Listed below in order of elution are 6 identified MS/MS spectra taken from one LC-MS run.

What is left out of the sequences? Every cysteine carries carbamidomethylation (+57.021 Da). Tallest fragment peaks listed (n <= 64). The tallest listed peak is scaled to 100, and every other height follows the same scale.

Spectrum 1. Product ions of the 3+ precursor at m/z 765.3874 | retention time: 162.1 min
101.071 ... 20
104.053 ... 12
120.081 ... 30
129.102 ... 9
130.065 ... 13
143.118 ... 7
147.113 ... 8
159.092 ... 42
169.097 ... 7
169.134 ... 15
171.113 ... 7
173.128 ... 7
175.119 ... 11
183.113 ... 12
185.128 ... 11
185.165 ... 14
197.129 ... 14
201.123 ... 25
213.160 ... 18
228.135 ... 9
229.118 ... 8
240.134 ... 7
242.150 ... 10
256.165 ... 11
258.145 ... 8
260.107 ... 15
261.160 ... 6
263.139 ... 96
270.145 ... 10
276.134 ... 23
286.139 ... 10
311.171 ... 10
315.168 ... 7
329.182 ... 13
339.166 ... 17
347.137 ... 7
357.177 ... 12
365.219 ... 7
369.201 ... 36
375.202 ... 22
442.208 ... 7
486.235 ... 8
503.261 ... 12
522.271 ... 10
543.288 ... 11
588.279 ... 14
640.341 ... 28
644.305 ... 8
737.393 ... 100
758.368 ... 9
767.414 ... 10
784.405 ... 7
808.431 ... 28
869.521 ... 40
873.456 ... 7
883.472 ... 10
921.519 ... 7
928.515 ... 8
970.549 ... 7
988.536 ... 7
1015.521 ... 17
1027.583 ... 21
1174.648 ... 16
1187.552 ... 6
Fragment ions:
- 101.071: immonium Q
- 104.053: immonium M
- 129.102: y1-18
- 147.113: y1
- 159.092: immonium W
- 258.145: y2-17
- 260.107: b2
- 311.171: int QSL-18
- 315.168: y3-17
- 329.182: int QSL
- 347.137: b3
- 369.201: y7^2
- 442.208: b4-18
- 543.288: y5
- 588.279: b5
- 640.341: y6
- 737.393: y7
- 784.405: b7
- 808.431: y8
- 883.472: b8
- 921.519: y9
- 1187.552: b11
Possible identities:
1) MQSLQPVVSCGWLAPPPNGQK: 99%
Observed mass: 2293.140 Da
Residues the ladder does not order: M1-Q2, L4-Q5, P6-V7, S9-G11, P17-Q20

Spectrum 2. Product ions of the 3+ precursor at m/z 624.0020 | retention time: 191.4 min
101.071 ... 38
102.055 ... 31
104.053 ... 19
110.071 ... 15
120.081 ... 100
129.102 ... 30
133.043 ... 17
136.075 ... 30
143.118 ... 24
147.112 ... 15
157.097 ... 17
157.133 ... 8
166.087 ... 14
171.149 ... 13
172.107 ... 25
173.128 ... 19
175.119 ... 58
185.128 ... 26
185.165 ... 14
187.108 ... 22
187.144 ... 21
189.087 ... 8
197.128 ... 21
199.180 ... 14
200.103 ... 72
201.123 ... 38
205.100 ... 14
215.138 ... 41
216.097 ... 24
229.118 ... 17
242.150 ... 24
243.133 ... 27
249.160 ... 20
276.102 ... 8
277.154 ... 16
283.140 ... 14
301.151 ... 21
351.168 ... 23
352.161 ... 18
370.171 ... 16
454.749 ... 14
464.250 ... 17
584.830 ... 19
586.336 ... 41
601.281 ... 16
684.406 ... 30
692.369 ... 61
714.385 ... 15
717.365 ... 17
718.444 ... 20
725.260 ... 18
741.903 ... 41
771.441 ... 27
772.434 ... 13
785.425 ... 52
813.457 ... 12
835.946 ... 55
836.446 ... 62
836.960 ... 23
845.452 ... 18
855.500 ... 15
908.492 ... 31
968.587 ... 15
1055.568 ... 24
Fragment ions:
- 101.071: immonium Q
- 110.071: immonium H
- 120.081: immonium F
- 157.133: int LA-28
- 172.107: a2
- 173.128: int VT-28
- 175.119: y1
- 185.128: int LA
- 187.108: int SV
- 189.087: int TS
- 200.103: b2
- 201.123: int VT
- 216.097: int SQ
- 229.118: int DL
- 242.150: int QI
- 283.140: b3-18
- 301.151: b3
- 370.171: b4-18
- 454.749: y8^2
- 584.830: y10^2
- 684.406: y6
- 692.369: y12^2
- 741.903: y13^2
- 771.441: y7
- 785.425: y14^2
- 835.946: y15^2
- 836.446: y15^2 iso1
- 908.492: y8
- 1055.568: y9
Possible identities:
1) [+43.0058]-GVTSVSQIFHSPDLAIR: 99%
Observed mass: 1868.984 Da
Residues the ladder does not order: G1-V2, S6-Q7, P12-I16

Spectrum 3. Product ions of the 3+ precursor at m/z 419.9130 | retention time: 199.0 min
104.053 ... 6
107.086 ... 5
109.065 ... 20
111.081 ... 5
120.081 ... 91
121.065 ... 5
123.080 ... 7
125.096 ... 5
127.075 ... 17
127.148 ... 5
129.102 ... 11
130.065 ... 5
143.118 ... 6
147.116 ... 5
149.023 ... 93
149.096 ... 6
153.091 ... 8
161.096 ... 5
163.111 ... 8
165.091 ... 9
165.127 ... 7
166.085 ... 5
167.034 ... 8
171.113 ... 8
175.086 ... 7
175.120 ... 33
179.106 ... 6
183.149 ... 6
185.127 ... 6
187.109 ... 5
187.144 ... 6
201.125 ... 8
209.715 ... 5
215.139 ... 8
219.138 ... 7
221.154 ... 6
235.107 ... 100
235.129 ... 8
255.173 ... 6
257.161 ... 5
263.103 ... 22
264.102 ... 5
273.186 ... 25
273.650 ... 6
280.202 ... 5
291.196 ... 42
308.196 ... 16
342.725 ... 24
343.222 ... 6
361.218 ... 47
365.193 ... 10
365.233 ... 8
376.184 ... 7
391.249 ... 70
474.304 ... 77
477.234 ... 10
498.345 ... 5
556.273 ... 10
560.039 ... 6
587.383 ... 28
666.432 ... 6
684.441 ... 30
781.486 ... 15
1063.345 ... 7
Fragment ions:
- 120.081: immonium F
- 175.120: y1
- 187.109: int SV
- 187.144: int LT-28
- 201.125: int LS
- 215.139: int LT
- 235.107: a2
- 257.161: y2-17
- 263.103: b2
- 308.196: int PPL
- 342.725: y6^2
- 361.218: y3
- 376.184: b3
- 391.249: y7^2
- 474.304: y4
- 477.234: b4
- 556.273: b5-18
- 587.383: y5
- 666.432: y6-18
- 684.441: y6
- 781.486: y7
Possible identities:
1) DFLTPPLLSVR: 99%
Observed mass: 1256.717 Da
Residues the ladder does not order: D1-F2, S9-V10

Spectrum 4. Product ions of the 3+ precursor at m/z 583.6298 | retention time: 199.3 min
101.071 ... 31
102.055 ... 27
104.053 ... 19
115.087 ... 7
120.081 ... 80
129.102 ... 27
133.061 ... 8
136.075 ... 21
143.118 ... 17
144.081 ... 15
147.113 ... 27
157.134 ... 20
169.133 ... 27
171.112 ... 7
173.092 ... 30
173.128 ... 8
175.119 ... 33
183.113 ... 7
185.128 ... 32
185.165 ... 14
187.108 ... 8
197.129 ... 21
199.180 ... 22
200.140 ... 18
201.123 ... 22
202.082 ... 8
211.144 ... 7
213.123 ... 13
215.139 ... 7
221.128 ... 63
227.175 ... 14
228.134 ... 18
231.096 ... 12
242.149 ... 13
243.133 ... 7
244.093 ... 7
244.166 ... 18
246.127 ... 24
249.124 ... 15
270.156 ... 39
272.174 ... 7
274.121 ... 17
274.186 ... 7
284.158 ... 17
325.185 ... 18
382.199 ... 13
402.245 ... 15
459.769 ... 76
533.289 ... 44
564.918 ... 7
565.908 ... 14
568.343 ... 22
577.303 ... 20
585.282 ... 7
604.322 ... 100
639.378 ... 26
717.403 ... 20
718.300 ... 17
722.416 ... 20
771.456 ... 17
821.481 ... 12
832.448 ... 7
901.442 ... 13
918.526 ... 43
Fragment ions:
- 101.071: immonium Q
- 102.055: immonium E
- 104.053: immonium M
- 175.119: y1
- 246.127: a2
- 274.121: b2
- 274.186: y2
- 402.245: y3
- 533.289: y4
- 604.322: y5
- 717.403: y6
- 718.300: b6
- 901.442: y8-17
Possible identities:
1) CLLSDELSNIAMQVR: 99%
Observed mass: 1747.868 Da
Residues the ladder does not order: C1-L2, L3-E6, L7-N9

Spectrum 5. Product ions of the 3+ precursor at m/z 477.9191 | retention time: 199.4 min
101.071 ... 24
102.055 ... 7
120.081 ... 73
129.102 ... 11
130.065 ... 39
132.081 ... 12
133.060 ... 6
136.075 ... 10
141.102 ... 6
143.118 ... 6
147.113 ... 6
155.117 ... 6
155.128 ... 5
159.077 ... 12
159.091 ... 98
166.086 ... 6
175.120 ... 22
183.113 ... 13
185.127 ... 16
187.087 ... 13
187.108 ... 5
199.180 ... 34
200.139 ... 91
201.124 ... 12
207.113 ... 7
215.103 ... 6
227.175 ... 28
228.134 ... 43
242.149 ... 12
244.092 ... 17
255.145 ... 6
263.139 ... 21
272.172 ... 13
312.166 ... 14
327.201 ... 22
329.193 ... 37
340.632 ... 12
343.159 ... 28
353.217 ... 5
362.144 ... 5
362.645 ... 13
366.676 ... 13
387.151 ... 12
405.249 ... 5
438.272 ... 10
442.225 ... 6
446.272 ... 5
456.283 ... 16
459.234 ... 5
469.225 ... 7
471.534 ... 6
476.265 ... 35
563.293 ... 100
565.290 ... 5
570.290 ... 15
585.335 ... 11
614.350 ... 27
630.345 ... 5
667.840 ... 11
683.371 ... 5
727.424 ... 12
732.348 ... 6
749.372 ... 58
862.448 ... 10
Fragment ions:
- 101.071: immonium Q
- 120.081: immonium F
- 159.091: immonium W
- 175.120: y1
- 187.108: int VD-28
- 200.139: a2
- 215.103: int VD
- 228.134: b2
- 242.149: int QI
- 244.092: int DQ
- 255.145: y2-17
- 272.172: y2
- 312.166: y3-17
- 327.201: b3
- 329.193: y3
- 343.159: int VDQ
- 366.676: y6-17^2
- 442.225: b4
- 459.234: y4-17
- 476.265: y4
- 563.293: y5
- 570.290: b5
- 683.371: b6
- 732.348: y6-17
- 749.372: y6
- 862.448: y7
Possible identities:
1) NIVDQIWSFGPR: 99%
Observed mass: 1430.735 Da
Residues the ladder does not order: N1-I2

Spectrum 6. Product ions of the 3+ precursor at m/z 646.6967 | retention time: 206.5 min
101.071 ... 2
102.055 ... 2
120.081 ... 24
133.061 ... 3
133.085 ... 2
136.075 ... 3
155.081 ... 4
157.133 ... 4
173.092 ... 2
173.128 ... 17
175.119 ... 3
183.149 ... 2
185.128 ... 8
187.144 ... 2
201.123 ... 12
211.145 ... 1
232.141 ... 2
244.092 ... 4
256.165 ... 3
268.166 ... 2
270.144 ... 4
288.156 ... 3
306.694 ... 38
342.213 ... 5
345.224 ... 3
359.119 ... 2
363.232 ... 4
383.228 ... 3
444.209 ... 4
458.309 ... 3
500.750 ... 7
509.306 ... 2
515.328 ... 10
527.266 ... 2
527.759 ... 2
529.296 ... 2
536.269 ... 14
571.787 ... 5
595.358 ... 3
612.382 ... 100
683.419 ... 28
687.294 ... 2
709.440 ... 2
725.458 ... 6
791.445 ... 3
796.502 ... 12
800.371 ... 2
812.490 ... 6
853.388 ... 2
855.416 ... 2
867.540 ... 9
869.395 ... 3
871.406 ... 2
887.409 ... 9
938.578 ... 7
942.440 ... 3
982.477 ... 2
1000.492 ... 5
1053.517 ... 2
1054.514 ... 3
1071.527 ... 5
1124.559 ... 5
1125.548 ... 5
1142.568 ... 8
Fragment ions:
- 101.071: immonium Q
- 102.055: immonium E
- 155.081: int PG
- 157.133: int LA-28
- 173.128: a2
- 175.119: y1
- 185.128: int LA
- 201.123: b2
- 232.141: y2
- 244.092: int QD
- 256.165: int LAA
- 268.166: int PGL
- 270.144: b3-18
- 288.156: b3
- 306.694: y6^2
- 342.213: y7^2
- 345.224: y3
- 359.119: int DNE
- 383.228: b4-18
- 444.209: int SLQD
- 458.309: y4
- 515.328: y5
- 529.296: b5
- 595.358: y6-17
- 612.382: y6
- 683.419: y7
- 796.502: y8
- 867.540: y9
- 869.395: b8-18
- 887.409: b8
- 938.578: y10
- 982.477: b9-18
- 1000.492: b9
- 1053.517: b10-18
- 1054.514: b10-18 iso1
- 1071.527: b10
- 1124.559: b11-18
- 1125.548: b11-17
- 1142.568: b11
Possible identities:
1) SLSLQDNELAALAPGLLGR: 99%
Observed mass: 1937.068 Da
Residues the ladder does not order: S1-L2, L4-Q5, D6-E8

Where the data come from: Taxonomy: Homo sapiens. Recorded for this sample: material: breast tumour tissue (FFPE) spiked with super-SILAC mix. Digestion enzyme: trypsin. Fragmentation used: HCD.